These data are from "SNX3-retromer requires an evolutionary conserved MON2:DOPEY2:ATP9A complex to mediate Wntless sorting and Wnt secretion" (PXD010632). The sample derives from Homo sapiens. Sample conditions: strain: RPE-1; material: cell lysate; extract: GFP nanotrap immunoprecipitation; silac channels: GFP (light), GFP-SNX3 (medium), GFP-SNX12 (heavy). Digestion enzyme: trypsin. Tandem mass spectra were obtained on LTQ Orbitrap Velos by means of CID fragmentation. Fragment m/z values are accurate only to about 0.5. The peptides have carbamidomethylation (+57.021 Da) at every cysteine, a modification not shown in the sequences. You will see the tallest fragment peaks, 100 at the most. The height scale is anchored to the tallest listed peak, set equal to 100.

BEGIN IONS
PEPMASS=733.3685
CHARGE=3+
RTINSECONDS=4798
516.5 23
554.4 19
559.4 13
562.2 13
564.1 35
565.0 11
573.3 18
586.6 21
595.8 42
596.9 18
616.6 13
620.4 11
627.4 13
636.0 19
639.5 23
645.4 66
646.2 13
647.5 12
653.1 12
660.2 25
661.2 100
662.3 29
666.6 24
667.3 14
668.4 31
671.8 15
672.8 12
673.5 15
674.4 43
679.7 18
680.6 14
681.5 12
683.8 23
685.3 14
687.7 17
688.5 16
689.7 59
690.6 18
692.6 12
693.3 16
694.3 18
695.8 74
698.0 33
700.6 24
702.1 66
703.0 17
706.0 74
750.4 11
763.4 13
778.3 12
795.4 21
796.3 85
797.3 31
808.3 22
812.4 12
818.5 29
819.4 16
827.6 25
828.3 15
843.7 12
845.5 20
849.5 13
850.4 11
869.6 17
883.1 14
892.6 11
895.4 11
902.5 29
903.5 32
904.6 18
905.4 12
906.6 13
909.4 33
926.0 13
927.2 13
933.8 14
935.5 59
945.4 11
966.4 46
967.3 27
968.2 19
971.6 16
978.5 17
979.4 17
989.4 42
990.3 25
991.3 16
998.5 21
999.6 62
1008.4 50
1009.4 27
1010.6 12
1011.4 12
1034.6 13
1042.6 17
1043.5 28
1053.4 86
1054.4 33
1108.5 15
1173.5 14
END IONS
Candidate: ISGASEK[Label:13C(6)15N(2)]DIVHSGLAYTM[Oxidation]ER[Label:13C(6)15N(4)]
Estimated confidence: very strong
Alternative assignments: none found
PTMs: a heavy SILAC label on K7, oxidation on M18 and a heavy SILAC label on R20
Calculated mass: 2197.0804 Da
Error: +1.5 ppm
Share of listed intensity explained: 33%
Bond coverage: 8 of 19
Organism: Homo sapiens
Precursor neutral mass: 2197.084 Da
Fragment matches:
y(4)	562.2
y(8)	966.4
y(9)	1053.4
y(10)++	595.8
y(14)++	827.6
y(16)++	935.5
y(18)++	999.6
y(19)+++	695.8
b(10)	1008.4
b(11)++	573.3
y(11)++ or b(13)++	645.4
y(12)++ or b(14)++	702.1
b(8)-H2O or y(6)-H2O	778.3
y(6) or b(8)	796.3
y(7) or b(9)	909.4
y(8) isotope	967.3
b(10) isotope	1009.4
y(9) isotope	1054.4